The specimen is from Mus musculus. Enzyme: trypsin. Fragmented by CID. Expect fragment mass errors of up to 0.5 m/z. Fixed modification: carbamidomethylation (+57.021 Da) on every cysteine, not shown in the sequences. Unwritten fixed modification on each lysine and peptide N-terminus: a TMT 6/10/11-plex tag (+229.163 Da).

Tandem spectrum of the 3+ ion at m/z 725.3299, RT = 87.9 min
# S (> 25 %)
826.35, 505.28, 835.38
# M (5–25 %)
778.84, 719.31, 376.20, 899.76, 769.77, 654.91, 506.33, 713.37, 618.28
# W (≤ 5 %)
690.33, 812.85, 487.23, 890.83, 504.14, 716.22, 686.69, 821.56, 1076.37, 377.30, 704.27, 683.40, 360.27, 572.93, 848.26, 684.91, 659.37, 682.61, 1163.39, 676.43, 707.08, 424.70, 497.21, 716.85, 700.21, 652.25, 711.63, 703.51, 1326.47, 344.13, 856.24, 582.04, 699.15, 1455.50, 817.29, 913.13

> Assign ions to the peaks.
{"y1 +K": 376.20, "y2 +E": 505.28, "y3 +I": 618.28, "b7": 1076.37, "b8 +S": 1163.39, "b9 +Y": 1326.47, "b10 +E": 1455.50, "b11^2 +T": 778.84, "b12^2 +I": 835.38, "b13^2 +E": 899.76, "y2-H2O": 487.23, "b9-H2O^2": 654.91, "b11-H2O^2": 769.77, "b12-H2O^2": 826.35, "b13-H2O^2": 890.83, "y1+i": 377.30}

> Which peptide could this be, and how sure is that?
{"S(+79.97)PCDSGYSYETIEK": 0.85, "SPCDS(+79.97)GYSYETIEK": 0.05, "SPCDSGY(+79.97)SYETIEK": 0.05}
Too few site-determining ions to place the modification firmly.

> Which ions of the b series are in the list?
b7, b8, b9, b10, b11, b12 and b13.